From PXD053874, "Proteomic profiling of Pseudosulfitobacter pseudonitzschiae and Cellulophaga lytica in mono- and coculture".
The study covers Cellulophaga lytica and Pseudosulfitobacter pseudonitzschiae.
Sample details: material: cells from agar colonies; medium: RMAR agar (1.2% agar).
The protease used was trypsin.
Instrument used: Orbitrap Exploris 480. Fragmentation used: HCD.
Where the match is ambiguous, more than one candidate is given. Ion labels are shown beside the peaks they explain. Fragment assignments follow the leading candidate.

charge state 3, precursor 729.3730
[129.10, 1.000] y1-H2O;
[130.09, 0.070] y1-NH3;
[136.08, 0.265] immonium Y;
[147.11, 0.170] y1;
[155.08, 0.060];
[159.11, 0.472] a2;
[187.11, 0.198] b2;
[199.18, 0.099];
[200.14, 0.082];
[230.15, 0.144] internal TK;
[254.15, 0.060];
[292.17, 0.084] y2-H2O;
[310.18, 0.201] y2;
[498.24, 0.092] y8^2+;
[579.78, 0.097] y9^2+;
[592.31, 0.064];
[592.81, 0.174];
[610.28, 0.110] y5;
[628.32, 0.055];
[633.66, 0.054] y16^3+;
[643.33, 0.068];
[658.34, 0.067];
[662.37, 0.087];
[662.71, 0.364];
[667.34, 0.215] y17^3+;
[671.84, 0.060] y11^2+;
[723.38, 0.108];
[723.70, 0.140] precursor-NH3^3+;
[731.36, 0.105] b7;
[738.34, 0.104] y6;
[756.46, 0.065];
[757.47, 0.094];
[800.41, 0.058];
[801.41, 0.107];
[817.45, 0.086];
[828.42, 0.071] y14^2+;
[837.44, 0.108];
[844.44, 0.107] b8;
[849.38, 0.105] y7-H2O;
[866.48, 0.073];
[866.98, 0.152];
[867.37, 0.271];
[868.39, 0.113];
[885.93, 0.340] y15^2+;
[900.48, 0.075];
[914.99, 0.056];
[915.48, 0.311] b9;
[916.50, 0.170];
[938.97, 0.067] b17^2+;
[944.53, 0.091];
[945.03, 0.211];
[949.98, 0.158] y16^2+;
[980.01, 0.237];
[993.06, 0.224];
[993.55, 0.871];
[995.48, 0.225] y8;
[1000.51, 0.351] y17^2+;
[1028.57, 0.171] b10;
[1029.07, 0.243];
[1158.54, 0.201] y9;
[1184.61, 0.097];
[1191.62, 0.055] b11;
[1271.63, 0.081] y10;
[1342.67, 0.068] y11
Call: SVTKDEALALYKEQGNEYK
Reliability: secure
Other candidates: none
Formula: C96H152N24O34
Mass error: +3.1 ppm
Backbone bonds with an ion: 13 of 18
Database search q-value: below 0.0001
Protein's organism: Cellulophaga lytica